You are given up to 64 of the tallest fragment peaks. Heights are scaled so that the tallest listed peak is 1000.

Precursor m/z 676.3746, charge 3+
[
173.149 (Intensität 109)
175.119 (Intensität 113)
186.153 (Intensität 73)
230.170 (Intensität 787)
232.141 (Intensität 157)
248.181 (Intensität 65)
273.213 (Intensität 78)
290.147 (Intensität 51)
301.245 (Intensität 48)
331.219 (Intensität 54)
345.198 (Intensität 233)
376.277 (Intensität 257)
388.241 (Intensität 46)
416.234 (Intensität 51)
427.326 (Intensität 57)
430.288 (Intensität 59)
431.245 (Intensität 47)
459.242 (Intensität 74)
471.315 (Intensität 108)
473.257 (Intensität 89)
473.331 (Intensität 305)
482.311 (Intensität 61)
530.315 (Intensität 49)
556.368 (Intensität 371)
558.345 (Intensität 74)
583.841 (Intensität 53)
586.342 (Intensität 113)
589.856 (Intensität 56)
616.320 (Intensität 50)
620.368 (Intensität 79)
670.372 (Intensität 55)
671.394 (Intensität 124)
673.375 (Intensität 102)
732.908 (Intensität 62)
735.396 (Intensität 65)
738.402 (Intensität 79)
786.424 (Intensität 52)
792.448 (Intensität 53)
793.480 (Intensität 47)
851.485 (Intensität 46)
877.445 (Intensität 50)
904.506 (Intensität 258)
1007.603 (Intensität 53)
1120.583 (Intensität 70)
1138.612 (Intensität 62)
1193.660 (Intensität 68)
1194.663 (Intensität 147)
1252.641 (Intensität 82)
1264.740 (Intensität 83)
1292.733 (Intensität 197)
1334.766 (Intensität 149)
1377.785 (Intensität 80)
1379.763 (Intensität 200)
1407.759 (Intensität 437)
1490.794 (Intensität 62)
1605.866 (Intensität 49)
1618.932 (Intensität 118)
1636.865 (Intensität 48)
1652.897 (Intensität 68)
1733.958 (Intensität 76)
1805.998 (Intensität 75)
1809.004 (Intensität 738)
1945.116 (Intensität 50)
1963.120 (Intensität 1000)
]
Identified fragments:
y1 +K(tmt)	376.277
y2 +P	473.331
y3 +M(ox)	620.368
y4 +D	735.396
b1 +(tmt)-D	345.198
b2 +A	416.234
b3 +G	473.257
b4 +L	586.342
b5 +S	673.375
b8 +FK(tmt)D	1292.733
b9 +D	1407.759
y3-CH4SO	556.368
y4-CH4SO	671.394
y5-CH4SO	786.424
y8-CH4SO	1377.785
y11-CH4SO	1618.932
b10-CH4SO	1490.794
a2	388.241
a4	558.345
a8	1264.740
a9	1379.763
p-H2O^3+	670.372
intact tag	230.170
Best match: (tmt)-DAGLSFK(tmt)DDM(ox)PK(tmt)
Confidence: 0.99
Other candidates: none close
Error: +0.3 ppm | Intensity explained: 46% | Backbone bonds with an ion: 9 of 11 | Protein's organism: Canis lupus | Residues whose order the peaks leave open: F6-D8

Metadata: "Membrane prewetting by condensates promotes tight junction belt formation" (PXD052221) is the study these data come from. The sample was sourced from Canis lupus familiaris. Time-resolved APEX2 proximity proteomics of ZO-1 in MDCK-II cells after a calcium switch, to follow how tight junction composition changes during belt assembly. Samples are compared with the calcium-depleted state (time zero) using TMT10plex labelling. Cleaved with trypsin. The instrument in this experiment was Orbitrap Fusion Lumos.